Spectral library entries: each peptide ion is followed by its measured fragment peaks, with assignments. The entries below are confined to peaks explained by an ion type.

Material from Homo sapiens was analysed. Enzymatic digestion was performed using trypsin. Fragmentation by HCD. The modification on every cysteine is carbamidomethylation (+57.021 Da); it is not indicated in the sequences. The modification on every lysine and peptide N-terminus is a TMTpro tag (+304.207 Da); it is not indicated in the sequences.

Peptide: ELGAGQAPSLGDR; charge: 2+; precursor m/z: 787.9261
[
	112.09; 0.102 immonium R-NH3
	158.09; 0.117 y1-NH3
	175.12; 1.000 y1
	185.09; 0.075 int. PS
	186.09; 0.071 int. GQ
	273.12; 0.066 y2-NH3
	305.22; 0.181 cleaved tag
	347.17; 0.090 y3
	406.26; 0.163 a1
	434.26; 0.615 b1
	460.25; 0.107 y4
	470.22; 0.129 int. PSLGD
	547.34; 0.185 b2
	604.37; 0.305 b3
	627.31; 0.263 y6-NH3
	644.33; 0.378 y6
	715.37; 0.243 y7
	732.42; 0.139 b5
	778.92; 0.158 prec-H2O^2+
	779.42; 0.183 prec-NH3^2+
	832.49; 0.117 a6
	843.43; 0.083 y8
	860.48; 0.375 b6
	900.45; 0.264 y9
	931.52; 0.334 b7
	971.49; 0.164 y10
	1028.51; 0.426 y11
	1141.59; 0.725 y12
]
ID confidence: 99%

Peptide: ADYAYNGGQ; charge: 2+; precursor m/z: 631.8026
[
	115.05; 0.062 int. GG
	136.08; 0.962 immonium Y
	147.08; 0.779 y1
	172.07; 0.135 int. NG
	186.09; 0.035 y2-H2O
	187.07; 0.167 y2-NH3
	204.10; 0.234 y2
	229.09; 0.055 int. NGG
	244.09; 0.031 y3-NH3
	261.12; 0.076 y3
	278.11; 0.062 int. YN
	305.22; 0.070 cleaved tag
	335.14; 0.030 int. YNG
	348.26; 0.070 a1
	358.14; 0.062 y4-NH3
	375.16; 0.032 y4
	376.25; 0.141 b1
	491.28; 0.600 b2
	626.35; 0.141 a3
	654.34; 0.731 b3
	697.38; 0.153 a4
	725.38; 1.000 b4
	860.45; 0.107 a5
	888.44; 0.151 b5
	1002.48; 0.046 b6
	1059.51; 0.043 b7
]
ID confidence: 99%